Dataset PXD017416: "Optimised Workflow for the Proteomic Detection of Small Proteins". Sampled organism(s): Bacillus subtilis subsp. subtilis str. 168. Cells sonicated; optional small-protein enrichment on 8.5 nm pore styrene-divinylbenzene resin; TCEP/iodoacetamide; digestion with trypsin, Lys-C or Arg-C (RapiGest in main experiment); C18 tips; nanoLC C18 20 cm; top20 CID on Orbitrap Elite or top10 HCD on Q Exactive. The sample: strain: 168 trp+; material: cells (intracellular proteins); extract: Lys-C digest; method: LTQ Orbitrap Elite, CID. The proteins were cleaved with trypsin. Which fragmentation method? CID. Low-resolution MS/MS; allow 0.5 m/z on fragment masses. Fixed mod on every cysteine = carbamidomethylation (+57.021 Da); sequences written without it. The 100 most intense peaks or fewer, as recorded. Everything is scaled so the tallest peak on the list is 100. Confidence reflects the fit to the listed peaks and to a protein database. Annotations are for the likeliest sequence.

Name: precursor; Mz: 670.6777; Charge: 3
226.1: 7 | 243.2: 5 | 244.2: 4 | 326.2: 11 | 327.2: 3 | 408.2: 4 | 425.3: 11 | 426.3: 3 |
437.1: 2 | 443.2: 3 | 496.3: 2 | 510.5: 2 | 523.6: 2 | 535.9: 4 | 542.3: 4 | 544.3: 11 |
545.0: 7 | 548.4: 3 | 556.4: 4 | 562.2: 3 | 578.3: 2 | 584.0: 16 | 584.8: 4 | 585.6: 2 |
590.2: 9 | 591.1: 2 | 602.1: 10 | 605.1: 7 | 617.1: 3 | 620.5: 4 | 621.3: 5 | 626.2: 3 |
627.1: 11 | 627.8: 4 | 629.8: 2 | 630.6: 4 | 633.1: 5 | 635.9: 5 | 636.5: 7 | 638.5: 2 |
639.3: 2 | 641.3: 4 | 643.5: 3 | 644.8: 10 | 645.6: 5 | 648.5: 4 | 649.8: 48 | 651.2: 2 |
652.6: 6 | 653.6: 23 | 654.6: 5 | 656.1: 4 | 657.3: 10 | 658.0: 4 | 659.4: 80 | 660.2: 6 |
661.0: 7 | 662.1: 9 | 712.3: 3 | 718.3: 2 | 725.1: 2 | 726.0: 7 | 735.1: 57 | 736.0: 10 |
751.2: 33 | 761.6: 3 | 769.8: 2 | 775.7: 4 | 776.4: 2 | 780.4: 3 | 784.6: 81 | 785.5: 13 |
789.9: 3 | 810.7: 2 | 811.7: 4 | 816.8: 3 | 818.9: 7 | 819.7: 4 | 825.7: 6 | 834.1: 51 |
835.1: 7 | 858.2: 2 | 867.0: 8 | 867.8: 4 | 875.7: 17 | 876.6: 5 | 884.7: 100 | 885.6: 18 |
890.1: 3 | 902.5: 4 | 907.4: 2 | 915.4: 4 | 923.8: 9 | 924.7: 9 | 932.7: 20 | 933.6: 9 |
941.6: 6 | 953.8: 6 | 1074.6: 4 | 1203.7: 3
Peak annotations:
718.3  y6
902.5  y8
602.1  y11++
735.1  y13++
784.6  y14++
834.1  y15++
884.7  y16++
443.2  b4
542.3  b5
932.7  b17++
657.3  y12-H2O++
326.2  b3-H2O
425.3  b4-H2O
544.3  y10++ or y5-H2O
584.0  b16+++ or y16-H2O+++
590.2  b11++ or y16+++
875.7  b16++ or y16-H2O++
Peptide: NQTVVHEDNAAIRGMINK
ID confidence: high
PTMs: none
Formula: C83H140N28O28S
Monoisotopic mass: 2009.0113 Da
Error: +0.0 ppm
Share of listed intensity explained: 43%
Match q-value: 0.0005
Organism: Bacillus subtilis